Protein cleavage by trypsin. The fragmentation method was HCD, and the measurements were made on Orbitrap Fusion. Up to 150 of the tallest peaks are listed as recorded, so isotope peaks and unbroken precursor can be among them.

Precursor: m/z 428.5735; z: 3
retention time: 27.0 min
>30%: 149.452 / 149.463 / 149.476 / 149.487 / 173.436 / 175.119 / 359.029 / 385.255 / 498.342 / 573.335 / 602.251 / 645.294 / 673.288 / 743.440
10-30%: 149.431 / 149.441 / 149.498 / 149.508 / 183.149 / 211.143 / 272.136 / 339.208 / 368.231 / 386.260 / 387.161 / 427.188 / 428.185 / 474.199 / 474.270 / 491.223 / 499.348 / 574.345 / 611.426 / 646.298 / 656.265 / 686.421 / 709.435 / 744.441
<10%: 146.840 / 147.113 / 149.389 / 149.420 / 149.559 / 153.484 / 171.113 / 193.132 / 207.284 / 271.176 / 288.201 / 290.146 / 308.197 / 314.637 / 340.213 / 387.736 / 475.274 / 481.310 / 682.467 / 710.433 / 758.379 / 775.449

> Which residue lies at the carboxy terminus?
Arginine [R].

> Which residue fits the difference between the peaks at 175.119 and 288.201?
The gap amounts to 113.082; the matching residue is leucine or isoleucine (L/I) at residue mass 113.084.

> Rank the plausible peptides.
DRN[+0.9840]SQAILPLR
Assignment confidence: firm, 98%

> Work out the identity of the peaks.
y3 at 385.26, y1 at 175.12, y4 at 498.34, a6 at 645.29, b6 at 673.29, b5 at 602.25, y5 at 611.43, b3 at 387.16, y3-17 at 368.23, b2 at 272.14, b6-17 at 656.27, y3+i at 386.26, b4 at 474.20, y4+i at 499.35, a6+i at 646.30, y3^2 at 193.13, y6 at 682.47, y2-17 at 271.18, y4-17 at 481.31, y2 at 288.20